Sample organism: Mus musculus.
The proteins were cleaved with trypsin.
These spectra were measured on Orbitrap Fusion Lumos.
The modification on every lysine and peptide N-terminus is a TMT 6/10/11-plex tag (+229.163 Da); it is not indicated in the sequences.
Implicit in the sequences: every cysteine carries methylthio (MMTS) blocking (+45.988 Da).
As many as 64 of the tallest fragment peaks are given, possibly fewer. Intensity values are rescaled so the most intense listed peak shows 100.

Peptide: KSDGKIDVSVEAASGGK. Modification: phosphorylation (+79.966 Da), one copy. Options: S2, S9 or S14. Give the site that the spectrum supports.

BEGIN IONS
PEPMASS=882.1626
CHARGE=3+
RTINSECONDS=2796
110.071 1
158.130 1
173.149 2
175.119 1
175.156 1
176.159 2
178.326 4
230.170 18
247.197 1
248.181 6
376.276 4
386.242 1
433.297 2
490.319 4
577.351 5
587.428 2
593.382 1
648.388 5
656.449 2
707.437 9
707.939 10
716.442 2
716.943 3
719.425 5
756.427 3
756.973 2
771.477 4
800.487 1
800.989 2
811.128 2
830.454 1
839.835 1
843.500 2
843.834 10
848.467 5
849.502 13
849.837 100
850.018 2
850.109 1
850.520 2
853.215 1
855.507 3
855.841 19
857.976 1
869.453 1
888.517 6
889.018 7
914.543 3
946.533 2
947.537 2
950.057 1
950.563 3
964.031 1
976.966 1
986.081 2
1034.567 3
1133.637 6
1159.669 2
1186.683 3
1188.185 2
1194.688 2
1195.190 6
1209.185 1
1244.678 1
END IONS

Looking at b7++ at 756.427, y14++ at 888.517 and y10 at 1133.637, the match is with S2, not with S9. The site that agrees with y4 at 577.351, y14++ at 888.517 and y10 at 1133.637 is S2 and not S14. The answer is S2, corresponding to KS[Phospho]DGKIDVSVEAASGGK.

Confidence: 0.99
Fragment matches: y1 at 376.276; y2 at 433.297; y3 at 490.319; y4 at 577.351; y5 at 648.388; y6 at 719.425; y7 at 848.467; y8 at 947.537; y9 at 1034.567; y10 at 1133.637; y14++ at 888.517; b1 at 587.428; b3 at 869.453; b7++ at 756.427; y7-H2O at 830.454; b2-H3PO4 at 656.449; b3-H3PO4 at 771.477; b3-H3PO4++ at 386.242; b5-H3PO4++ at 593.382; b7-H3PO4++ at 707.437; b8-H3PO4++ at 756.973; b9-H3PO4++ at 800.487; b10-H3PO4++ at 850.018; b11-H3PO4++ at 914.543; b12-H3PO4++ at 950.057; prec-H3PO4+++ at 849.502; tag ion at 230.170; b7-H3PO4++ M+1 at 707.939; b9-H3PO4++ M+1 at 800.989; b10-H3PO4++ M+1 at 850.520; y14++ M+1 at 889.018; b12-H3PO4++ M+1 at 950.563